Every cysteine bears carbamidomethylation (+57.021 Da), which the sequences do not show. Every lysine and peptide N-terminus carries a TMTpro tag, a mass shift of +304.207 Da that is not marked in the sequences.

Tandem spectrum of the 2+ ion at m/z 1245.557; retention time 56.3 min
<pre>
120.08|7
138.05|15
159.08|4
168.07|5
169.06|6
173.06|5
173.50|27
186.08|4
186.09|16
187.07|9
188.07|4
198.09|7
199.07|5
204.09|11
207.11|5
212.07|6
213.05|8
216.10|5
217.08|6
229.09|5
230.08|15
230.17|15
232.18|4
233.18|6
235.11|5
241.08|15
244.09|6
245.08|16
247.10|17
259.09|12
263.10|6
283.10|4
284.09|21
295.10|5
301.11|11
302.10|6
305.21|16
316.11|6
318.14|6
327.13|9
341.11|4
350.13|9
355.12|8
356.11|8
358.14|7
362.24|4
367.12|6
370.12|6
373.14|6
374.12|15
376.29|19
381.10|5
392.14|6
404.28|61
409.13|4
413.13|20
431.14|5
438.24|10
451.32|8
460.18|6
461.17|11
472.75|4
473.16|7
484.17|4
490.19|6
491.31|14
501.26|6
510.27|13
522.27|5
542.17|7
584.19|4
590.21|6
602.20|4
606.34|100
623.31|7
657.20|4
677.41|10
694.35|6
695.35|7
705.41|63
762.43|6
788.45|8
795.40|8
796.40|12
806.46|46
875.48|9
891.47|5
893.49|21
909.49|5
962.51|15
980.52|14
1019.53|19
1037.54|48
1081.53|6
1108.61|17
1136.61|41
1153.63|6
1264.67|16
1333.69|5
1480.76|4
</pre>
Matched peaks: 247.10: y2+ +NN | 318.14: y3+ +A | 490.19: y5+ +GD | 404.28: b1+ +V | 491.31: b2+ +S | 606.34: b3+ +D | 705.41: b4+ +V | 806.46: b5+ +T | 893.49: b6+ +S | 980.52: b7+ +S | 1037.54: b8+ +G | 1136.61: b9+ +V | 1264.67: b10+ +Q | 229.09: y2-H2O+ | 230.08: y2-NH3+ | 301.11: y3-NH3+ | 473.16: y5-NH3+ | 602.20: y6-NH3+ | 788.45: b5-H2O+ | 875.48: b6-H2O+ | 962.51: b7-H2O+ | 1019.53: b8-H2O+ | 1333.69: b11-H2O+ | 1480.76: b12-H2O+ | 376.29: a1+ | 677.41: a4+ | 1108.61: a9+ | 159.08: int. EG-CO | 169.06: int. EG-H2O | 173.06: int. GD | 186.09: int. AN | 187.07: int. EG | 198.09: int. QS-H2O | 207.11: int. SF-CO | 216.10: int. QS | 217.08: int. DE-CO | 235.11: int. SF | 241.08: int. EE-H2O | 244.09: int. GDA | 245.08: int. DE | 259.09: int. EE | 263.10: int. FD | 284.09: int. EGD-H2O | 302.10: int. EGD | 316.11: int. EEG | 350.13: int. SFD | 356.11: int. DEE-H2O | 358.14: int. GDAN | 373.14: int. EGDA | 374.12: int. DEE | 392.14: int. FDE | 431.14: int. EEGD | 120.08: imm(F) | 305.21: whole tag
Top hit: VSDVTSSGVQSFDEEEGDANN 99%
Mods: only the fixed ones
Chemical formula: C95[13C]7H157N25[15N]2O45
Monoisotopic mass: 2489.1002 Da
Intensity explained: 71%
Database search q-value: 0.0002
Protein match: Protein FAM131B (Fam131b, Q568Z1)
Measured neutral mass: 2489.099 Da
Residues the ladder does not order: S11-E16, G17-D18

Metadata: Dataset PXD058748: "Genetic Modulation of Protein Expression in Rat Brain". This sample is of Rattus norvegicus origin. Experimental condition: material: whole brain. Proteins were subjected to digestion with trypsin. Acquired on Orbitrap Fusion with HCD.